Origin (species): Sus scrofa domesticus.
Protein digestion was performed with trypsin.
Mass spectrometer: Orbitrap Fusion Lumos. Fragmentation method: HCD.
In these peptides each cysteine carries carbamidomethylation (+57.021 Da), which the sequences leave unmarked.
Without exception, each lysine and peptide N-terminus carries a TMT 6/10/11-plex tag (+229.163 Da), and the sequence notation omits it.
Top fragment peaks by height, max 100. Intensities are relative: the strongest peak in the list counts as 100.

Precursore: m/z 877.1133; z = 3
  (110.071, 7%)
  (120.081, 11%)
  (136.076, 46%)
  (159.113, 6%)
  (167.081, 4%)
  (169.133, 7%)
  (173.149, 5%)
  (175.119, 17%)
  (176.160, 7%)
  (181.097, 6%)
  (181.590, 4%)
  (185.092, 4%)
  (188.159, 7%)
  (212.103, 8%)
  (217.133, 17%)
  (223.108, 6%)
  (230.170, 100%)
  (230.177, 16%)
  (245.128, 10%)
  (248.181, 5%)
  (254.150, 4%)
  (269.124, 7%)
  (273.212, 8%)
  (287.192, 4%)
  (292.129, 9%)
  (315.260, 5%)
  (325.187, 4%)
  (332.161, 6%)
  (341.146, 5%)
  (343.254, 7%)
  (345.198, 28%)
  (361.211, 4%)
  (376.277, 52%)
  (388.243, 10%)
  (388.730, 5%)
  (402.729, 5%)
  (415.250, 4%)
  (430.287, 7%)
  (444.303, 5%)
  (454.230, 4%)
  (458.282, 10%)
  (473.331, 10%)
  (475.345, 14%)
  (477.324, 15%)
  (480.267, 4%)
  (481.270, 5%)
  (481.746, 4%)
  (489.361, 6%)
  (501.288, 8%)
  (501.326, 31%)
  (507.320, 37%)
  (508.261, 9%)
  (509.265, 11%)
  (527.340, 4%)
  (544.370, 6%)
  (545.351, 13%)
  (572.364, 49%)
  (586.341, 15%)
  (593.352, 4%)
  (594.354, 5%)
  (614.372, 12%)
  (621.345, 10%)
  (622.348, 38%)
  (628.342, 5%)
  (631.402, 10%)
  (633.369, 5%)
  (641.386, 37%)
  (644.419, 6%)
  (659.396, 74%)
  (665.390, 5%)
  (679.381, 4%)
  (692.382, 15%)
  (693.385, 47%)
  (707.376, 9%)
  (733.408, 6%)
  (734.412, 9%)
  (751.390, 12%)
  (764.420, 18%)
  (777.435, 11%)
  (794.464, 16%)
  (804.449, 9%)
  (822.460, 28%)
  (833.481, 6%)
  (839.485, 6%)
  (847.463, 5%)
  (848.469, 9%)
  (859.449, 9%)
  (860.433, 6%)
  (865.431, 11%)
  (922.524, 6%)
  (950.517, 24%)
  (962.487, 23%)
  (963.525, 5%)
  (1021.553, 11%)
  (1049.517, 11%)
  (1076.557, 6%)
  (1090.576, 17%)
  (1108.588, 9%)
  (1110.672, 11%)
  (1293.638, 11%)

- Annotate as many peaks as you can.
  230.170: cleaved tag
659.396: b5
376.277: y1
572.364: b4
136.076: Y immonium
622.348: y3
641.386: b5-H2O
507.320: y2
501.326: b3
822.460: b6
950.517: b7
962.487: y6
217.133: internal PF-CO
1090.576: b9-H2O
794.464: a6
751.390: y4
120.081: F immonium
1021.553: b8
1049.517: y7
865.431: y5
1293.638: y9
631.402: a5
473.331: a3
388.243: b2
245.128: internal PF
1108.588: b9
804.449: b6-H2O
292.129: internal YQ
212.103: internal PN
332.161: internal PFS
922.524: a7
544.370: a4
341.146: internal PNE
287.192: b1
481.746: y6++
185.092: internal SP
167.081: internal SP-H2O

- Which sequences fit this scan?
  1) GTLASYQASVEPFSPNEDMK	99%